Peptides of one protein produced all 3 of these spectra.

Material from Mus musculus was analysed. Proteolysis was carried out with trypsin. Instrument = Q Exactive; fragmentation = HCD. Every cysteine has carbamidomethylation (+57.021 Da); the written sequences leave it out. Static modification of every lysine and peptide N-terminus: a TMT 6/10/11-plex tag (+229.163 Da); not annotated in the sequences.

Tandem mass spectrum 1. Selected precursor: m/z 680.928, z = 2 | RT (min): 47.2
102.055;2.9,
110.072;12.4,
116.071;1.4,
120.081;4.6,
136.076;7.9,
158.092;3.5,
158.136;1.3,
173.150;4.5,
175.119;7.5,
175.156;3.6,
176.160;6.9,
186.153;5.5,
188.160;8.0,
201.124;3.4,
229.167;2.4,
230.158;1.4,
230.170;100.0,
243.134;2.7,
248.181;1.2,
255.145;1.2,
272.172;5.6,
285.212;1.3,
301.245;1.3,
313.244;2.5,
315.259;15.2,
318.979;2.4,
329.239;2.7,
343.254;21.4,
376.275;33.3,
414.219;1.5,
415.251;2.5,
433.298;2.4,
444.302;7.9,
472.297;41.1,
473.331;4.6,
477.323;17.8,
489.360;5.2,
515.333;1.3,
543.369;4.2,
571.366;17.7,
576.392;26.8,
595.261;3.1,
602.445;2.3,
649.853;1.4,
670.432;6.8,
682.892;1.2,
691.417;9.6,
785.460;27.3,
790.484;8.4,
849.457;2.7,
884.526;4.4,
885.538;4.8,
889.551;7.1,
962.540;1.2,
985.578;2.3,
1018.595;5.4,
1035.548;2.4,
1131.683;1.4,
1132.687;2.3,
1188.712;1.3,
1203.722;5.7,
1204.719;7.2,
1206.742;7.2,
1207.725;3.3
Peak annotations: 376.275: y1 +K, 477.323: y2 +T, 576.392: y3 +V, 691.417: y4 +D, 790.484: y5 +V, 889.551: y6 +V, 1018.595: y7 +E, 343.254: b1 +L, 472.297: b2 +E, 571.366: b3 +V, 670.432: b4 +V, 785.460: b5 +D, 884.526: b6 +V, 985.578: b7 +T, 315.259: a1, 444.302: a2, 543.369: a3, 201.124: int VT, 102.055: imm E, 230.170: cleaved tag
Best match: LEVVDVTK [99%]

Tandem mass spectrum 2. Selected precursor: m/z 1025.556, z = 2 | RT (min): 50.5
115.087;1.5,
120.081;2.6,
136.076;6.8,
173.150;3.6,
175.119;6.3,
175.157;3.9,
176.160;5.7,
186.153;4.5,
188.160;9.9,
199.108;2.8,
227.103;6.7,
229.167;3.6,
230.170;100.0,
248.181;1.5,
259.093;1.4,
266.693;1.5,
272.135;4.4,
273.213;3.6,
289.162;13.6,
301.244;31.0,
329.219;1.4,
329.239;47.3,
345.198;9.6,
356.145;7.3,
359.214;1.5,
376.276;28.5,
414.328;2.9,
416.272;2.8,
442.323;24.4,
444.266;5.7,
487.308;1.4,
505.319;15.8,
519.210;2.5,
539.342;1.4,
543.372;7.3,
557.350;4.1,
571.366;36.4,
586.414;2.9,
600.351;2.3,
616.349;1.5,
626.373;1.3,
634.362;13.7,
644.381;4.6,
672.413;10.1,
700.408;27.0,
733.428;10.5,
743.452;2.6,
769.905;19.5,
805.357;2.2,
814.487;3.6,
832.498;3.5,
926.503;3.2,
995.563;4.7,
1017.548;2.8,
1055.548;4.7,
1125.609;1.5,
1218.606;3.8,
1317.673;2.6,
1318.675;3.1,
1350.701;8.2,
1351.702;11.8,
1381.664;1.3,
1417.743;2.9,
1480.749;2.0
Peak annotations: 376.276: y1 +K, 505.319: y2 +E, 634.362: y3 +E, 733.428: y4 +V, 832.498: y5 +V, 995.563: y6 +Y, 1350.701: y9 +PEE, 329.239: b1 +V, 442.323: b2 +L, 571.366: b3 +E, 700.408: b4 +E, 926.503: b6 +PE, 1055.548: b7 +E, 1218.606: b8 +Y, 1317.673: b9 +V, 487.308: y2-H2O, 616.349: y3-H2O, 814.487: y5-H2O, 301.244: a1, 414.328: a2, 543.372: a3, 672.413: a4, 199.108: int EP-CO, 227.103: int EP, 259.093: int EE, 356.145: int EEP, 519.210: int PEEY, 136.076: imm Y, 230.170: cleaved tag, 1318.675: b9 13C, 1351.702: y9 13C
Best match: VLEEPEEYVVEEK [99%]

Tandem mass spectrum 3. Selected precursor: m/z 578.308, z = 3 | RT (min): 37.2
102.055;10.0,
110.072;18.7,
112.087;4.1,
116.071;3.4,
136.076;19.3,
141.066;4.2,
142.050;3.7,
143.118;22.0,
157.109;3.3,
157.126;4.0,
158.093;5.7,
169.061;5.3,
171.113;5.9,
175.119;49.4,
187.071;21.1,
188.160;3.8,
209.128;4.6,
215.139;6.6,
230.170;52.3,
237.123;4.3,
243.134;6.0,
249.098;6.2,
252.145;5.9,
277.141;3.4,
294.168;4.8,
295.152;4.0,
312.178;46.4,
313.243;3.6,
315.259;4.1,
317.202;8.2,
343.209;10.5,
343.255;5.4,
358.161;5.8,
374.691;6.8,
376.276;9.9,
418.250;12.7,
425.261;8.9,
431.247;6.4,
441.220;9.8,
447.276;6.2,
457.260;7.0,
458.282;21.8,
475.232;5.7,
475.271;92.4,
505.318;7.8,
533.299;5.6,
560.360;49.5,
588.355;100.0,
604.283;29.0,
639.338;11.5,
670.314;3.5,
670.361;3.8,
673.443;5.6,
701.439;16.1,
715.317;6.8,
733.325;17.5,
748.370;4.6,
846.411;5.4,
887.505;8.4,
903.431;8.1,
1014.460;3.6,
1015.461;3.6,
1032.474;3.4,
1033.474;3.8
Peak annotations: 175.119: y1 +R, 312.178: y2 +H, 441.220: y3 +E, 604.283: y4 +Y, 733.325: y5 +E, 846.411: y6 +L, 903.431: y7 +G, 1032.474: y8 +E, 317.202: b1 +S, 418.250: b2 +T, 475.271: b3 +G, 588.355: b4 +L, 701.439: b5 +I, 887.505: b7 +EG, 157.109: y1-H2O, 158.093: y1-NH3, 294.168: y2-H2O, 295.152: y2-NH3, 715.317: y5-H2O, 358.161: y5-H2O++, 1014.460: y8-H2O, 457.260: b3-H2O, 447.276: a3, 560.360: a4, 673.443: a5, 143.118: int GL-CO, 169.061: int EG-H2O, 171.113: int GL, 187.071: int EG, 215.139: int IE-CO, 243.134: int IE, 102.055: imm E, 110.072: imm H, 112.087: imm R-NH3, 136.076: imm Y, 230.170: cleaved tag, 1015.461: y8-H2O 13C, 1033.474: y8 13C
Best match: STGLIEGLEYEHR [99%]

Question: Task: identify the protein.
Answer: Titin (Ttn, A2ASS6).